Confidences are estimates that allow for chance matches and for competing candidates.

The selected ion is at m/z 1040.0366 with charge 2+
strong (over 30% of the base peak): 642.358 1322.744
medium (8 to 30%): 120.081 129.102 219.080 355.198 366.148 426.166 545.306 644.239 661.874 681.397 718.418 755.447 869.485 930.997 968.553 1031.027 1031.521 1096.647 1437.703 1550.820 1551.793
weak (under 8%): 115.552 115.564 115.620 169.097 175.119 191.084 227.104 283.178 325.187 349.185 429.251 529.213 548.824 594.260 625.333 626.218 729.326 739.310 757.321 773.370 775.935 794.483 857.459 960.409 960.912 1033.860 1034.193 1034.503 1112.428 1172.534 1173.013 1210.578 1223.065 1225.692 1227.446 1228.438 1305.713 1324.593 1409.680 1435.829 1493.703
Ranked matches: {"SMFYDLPEKVNLPPVSSR": 0.99}
PTMs: none
Formula: C94H147N23O28S
Monoisotopic mass: 2078.0507 Da
Cleavages seen: 14 of 17
Protein match: DUF302 domain-containing protein (Amuc_1196, B2URD6)
Protein's organism: Akkermansia muciniphila
Order taken from the database: S1-M2, P14-V15
Fragment ions: 175.119 y1+ | 349.185 y3+ | 545.306 y5+ | 642.358 y6+ | 755.447 y7+ | 869.485 y8+ | 968.553 y9+ | 1096.647 y10+ | 548.824 y10++ | 1225.692 y11+ | 1322.744 y12+ | 661.874 y12++ | 1435.829 y13+ | 718.418 y13++ | 775.935 y14++ | 857.459 y15++ | 930.997 y16++ | 219.080 b2+ | 366.148 b3+ | 529.213 b4+ | 644.239 b5+ | 757.321 b6+ | 1210.578 b10+ | 1437.703 b12+ | 625.333 y6-NH3+ | 1305.713 y12-NH3+ | 739.310 b6-H2O+ | 191.084 a2+ | 729.326 a6+ | 1031.027 prec-H2O++ | 1031.521 prec-NH3++ | 227.104 int PE | 325.187 int NLP | 355.198 int PEK | 426.166 int FYD | 681.397 int PEKVNL | 120.081 immonium F

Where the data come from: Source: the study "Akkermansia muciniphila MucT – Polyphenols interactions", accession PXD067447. Sample species: Akkermansia muciniphila ATCC BAA-835. Recorded for this sample: strain: MucT (ATCC BAA-835); material: cells; medium: basal medium; treatment: vehicle control; time: 21 h. The proteins were cleaved with trypsin. Fragment spectra were generated by HCD and measured on Orbitrap Exploris 480.